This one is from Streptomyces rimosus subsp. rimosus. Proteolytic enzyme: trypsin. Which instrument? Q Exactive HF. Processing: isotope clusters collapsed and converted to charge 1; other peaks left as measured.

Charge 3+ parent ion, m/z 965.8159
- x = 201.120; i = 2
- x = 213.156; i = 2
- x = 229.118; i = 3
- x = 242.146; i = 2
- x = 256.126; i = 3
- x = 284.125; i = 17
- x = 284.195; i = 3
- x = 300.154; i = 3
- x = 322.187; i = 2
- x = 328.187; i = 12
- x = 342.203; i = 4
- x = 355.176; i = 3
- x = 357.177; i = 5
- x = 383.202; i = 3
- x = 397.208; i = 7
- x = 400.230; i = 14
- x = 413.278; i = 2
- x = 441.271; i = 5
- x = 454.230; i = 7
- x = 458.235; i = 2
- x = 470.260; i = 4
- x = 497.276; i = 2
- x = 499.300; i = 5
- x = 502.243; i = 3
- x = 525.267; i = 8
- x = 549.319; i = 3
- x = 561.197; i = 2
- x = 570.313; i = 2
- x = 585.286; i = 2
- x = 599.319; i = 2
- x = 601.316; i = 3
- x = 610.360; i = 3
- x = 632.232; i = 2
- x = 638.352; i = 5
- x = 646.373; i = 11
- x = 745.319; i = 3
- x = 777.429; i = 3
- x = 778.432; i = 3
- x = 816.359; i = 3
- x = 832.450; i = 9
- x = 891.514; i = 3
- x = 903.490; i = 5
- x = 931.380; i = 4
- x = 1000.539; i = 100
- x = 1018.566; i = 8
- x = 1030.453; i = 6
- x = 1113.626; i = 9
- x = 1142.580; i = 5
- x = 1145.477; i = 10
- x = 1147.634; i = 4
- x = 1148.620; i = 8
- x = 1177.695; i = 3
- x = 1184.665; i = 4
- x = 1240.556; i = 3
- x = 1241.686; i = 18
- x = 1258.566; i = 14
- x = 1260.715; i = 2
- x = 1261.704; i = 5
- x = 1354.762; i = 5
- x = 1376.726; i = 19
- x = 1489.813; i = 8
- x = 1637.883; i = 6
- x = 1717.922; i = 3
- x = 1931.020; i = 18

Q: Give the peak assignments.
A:
y4 400.230
y5 +V 499.300
y6 +F 646.373
y7 +W 832.450
y8 +A 903.490
y9 +P 1000.539
y10 +L 1113.626
y11 +A 1184.665
y12 +G 1241.686
y13 +L 1354.762
y16 +PGE 1637.883
b3 +DAL 300.154
b4 +G 357.177
b5 +L 470.260
b6 +D 585.286
b7 +C(+57.02) 745.319
b8 +A 816.359
b9 +D 931.380
b10 +V 1030.453
b11 +D 1145.477
b12 +I 1258.566
y4-NH3 383.202
b12-H2O 1240.556
LD internal 229.118
PGE internal 284.125
VDI internal 328.187
PAW internal 355.176
IPGE internal 397.208
PGELG internal 454.230
PAWF internal 502.243
PGELGA internal 525.267
PAWFV internal 601.316

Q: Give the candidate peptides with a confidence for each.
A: DALGLDC(+57.02)ADVDIPGELGALPAWFVPGAR (prob. 0.99)

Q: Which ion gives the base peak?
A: The ion y9 accounts for m/z 1000.539: the last 9 residues (PAWFVPGAR), charge 1+.

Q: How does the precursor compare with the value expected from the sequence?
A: Theory gives m/z 965.8164; the error is then -0.5 ppm.

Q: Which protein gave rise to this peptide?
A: Alpha/beta hydrolase family protein (SRIMR7_31860, A0ABY3Z8Y9), residues 133 to 160.